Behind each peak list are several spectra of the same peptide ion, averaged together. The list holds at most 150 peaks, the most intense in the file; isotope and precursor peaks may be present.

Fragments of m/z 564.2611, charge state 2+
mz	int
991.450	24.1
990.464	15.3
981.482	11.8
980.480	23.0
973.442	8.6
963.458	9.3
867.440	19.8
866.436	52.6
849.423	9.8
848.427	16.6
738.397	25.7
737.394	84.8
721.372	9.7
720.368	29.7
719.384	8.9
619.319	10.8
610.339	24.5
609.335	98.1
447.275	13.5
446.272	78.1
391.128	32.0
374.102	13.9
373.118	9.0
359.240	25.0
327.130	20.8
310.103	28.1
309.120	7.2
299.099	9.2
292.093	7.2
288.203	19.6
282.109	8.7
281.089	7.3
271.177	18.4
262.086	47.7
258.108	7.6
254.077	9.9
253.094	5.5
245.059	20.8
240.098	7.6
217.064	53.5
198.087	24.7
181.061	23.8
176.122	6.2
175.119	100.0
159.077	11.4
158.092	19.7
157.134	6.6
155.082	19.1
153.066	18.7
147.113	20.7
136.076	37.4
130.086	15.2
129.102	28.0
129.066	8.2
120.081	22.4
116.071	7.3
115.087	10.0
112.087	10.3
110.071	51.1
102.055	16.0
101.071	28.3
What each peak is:
175.12	y1
288.20	y2
359.24	y3
446.27	y4
609.34	y5
737.39	y6
866.44	y7
980.48	y8
262.09	b2
391.13	b3
158.09	y1-NH3
271.18	y2-NH3
719.38	y6-H2O
720.37	y6-NH3
848.43	y7-H2O
963.46	y8-NH3
198.09	b2-CH4SO
245.06	b2-NH3
327.13	b3-CH4SO
373.12	b3-H2O
374.10	b3-NH3
159.08	int. SA
240.10	int. EQ-H2O
258.11	int. EQ
101.07	Q immonium
102.06	E immonium
112.09	R-NH3 immonium
136.08	Y immonium
176.12	y1 isotope
447.28	y4 isotope
610.34	y5 isotope
721.37	y6-NH3 isotope
738.40	y6 isotope
849.42	y7-H2O isotope
867.44	y7 isotope
981.48	y8 isotope
Putative peptide: M[Oxidation]NEQYSALR - 99%
Explained intensity: 70%
Cleavages seen: 8 of 8
Protein match: Phosphoenolpyruvate carboxylase (ppc, P00864)
Location: 1-9
Taxon: Escherichia coli
Order taken from the database: none

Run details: Species of origin: Escherichia coli. Peptides were fragmented with HCD.